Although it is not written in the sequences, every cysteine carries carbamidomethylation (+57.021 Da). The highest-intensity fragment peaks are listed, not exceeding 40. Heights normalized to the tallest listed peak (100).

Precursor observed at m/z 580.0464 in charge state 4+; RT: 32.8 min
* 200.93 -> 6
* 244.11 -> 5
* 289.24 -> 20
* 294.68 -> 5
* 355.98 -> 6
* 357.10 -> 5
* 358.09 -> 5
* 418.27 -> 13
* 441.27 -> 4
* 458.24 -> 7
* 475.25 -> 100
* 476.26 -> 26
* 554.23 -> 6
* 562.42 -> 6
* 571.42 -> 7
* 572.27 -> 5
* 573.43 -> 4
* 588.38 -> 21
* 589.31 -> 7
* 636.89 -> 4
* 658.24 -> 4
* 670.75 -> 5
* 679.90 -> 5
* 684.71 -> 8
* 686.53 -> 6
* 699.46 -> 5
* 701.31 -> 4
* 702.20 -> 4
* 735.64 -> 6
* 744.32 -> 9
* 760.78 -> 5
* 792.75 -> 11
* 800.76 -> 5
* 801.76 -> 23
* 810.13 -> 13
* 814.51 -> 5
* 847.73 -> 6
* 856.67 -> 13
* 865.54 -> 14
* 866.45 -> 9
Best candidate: ENKSLSQEIKDLTDQLGEGGR [99%]
PTMs: none | Molecular formula: C95H161N29O38 | Monoisotopic mass: 2316.1557 Da | Error: +0.3 ppm | Intensity explained: 64% | Backbone bonds with an ion: 8 of 20 | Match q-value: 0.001 | Protein's organism: Caenorhabditis elegans | Measured neutral mass: 2316.156 Da | Order taken from the database: E1-N2, K3-D11, L12-T13, G19-R21
Peak annotations: 289.24 is y3 | 418.27 is y4 | 475.25 is y5 | 588.38 is y6 | 244.11 is b2 | 636.89 is b11^2+ | 744.32 is b13^2+ | 801.76 is b14^2+ | 865.54 is b15^2+ | 699.46 is y7-NH3 | 814.51 is y8-NH3 | 441.27 is b4-H2O | 856.67 is b15-H2O^2+ | 476.26 is y5 isotope | 589.31 is y6 isotope

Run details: Derived from Caenorhabditis elegans. Sample details: strain: N2; genotype: wild type; material: whole worms; time: young adult; extract: amyloid enrichment (water-recovered, NaCl-precipitated insoluble fraction). Proteins were cut into peptides with trypsin. Mass spectrometer: Orbitrap Fusion Lumos. Fragmentation method: HCD. Expect fragment mass errors of up to 0.5 m/z.